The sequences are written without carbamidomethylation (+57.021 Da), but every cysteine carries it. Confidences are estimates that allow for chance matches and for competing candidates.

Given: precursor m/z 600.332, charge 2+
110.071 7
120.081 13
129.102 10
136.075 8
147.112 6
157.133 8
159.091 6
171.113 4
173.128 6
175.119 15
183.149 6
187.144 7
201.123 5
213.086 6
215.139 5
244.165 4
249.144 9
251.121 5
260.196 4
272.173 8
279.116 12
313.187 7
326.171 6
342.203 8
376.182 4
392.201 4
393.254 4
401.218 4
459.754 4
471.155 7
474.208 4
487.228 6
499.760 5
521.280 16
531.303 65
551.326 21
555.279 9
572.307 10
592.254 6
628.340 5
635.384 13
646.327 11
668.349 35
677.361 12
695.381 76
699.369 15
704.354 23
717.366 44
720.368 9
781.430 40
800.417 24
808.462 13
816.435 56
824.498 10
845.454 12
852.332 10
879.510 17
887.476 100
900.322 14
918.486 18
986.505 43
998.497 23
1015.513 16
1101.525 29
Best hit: ALQAVADWGLR (confidence 99%)
Monoisotopic mass: 1198.6459 Da; Share of listed intensity explained: 34%; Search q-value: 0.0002
Identified fragments:
110.071 7 unknown
120.081 13 unknown
129.102 10 unknown
136.075 8 unknown
147.112 6 unknown
157.133 8 a2
159.091 6 W immonium
171.113 4 unknown
173.128 6 unknown
175.119 15 y1
183.149 6 unknown
187.144 7 unknown
201.123 5 unknown
213.086 6 unknown
215.139 5 unknown
244.165 4 unknown
249.144 9 unknown
251.121 5 unknown
260.196 4 unknown
272.173 8 unknown
279.116 12 unknown
313.187 7 b3
326.171 6 unknown
342.203 8 unknown
376.182 4 unknown
392.201 4 unknown
393.254 4 unknown
401.218 4 unknown
459.754 4 unknown
471.155 7 unknown
474.208 4 unknown
487.228 6 unknown
499.760 5 y9-NH3 2+
521.280 16 unknown
531.303 65 y4
551.326 21 unknown
555.279 9 unknown
572.307 10 unknown
592.254 6 unknown
628.340 5 unknown
635.384 13 unknown
646.327 11 y5
668.349 35 unknown
677.361 12 unknown
695.381 76 unknown
699.369 15 unknown
704.354 23 unknown
717.366 44 y6
720.368 9 unknown
781.430 40 unknown
800.417 24 unknown
808.462 13 unknown
816.435 56 y7
824.498 10 unknown
845.454 12 unknown
852.332 10 unknown
879.510 17 unknown
887.476 100 y8
900.322 14 unknown
918.486 18 unknown
986.505 43 unknown
998.497 23 y9-NH3
1015.513 16 unknown
1101.525 29 unknown

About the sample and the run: Organism(s): Polytomella sp. SAG 198.80. Experimental condition: strain: SAG 198.80; material: cells; medium: HBP medium with butyrate (1 gC/L); time: exponential growth phase. The digesting enzyme was trypsin. Note that the instrument was Q Exactive HF.